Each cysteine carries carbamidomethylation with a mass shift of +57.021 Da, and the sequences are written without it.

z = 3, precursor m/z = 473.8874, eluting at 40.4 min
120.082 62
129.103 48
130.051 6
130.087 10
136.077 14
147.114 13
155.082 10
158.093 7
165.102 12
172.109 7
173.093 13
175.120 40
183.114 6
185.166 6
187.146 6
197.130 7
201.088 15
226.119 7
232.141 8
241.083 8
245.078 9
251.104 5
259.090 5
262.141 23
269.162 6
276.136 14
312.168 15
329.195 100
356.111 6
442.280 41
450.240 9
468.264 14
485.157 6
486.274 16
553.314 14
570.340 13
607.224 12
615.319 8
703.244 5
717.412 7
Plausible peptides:
- AEEEN(deam)EFQIPGR | 0.99
Mods: deamidation on N5; Elemental formula: C60H90N16O24; Calculated monoisotopic mass: 1418.6314 Da; Precursor error: +6.3 ppm; Protein: Spartin (SPART, Q8N0X7); Taxon: Homo sapiens; Measured neutral mass: 1418.640 Da; Order not shown by the fragments: A1-E2, E3-E6
Peak annotations:
175.120: y1
232.141: y2
329.195: y3
165.102: y3²⁺
442.280: y4
570.340: y5
717.412: y6
201.088: b2
703.244: b6
158.093: y1-NH3
312.168: y3-NH3
553.314: y5-NH3
173.093: a2
155.082: int. PG
245.078: int. EN(deam)
276.136: int. FQ
486.274: int. FQIP
120.082: immonium F

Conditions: The specimen is from Homo sapiens. Proteins were digested with trypsin. Precursor fragmentation: HCD.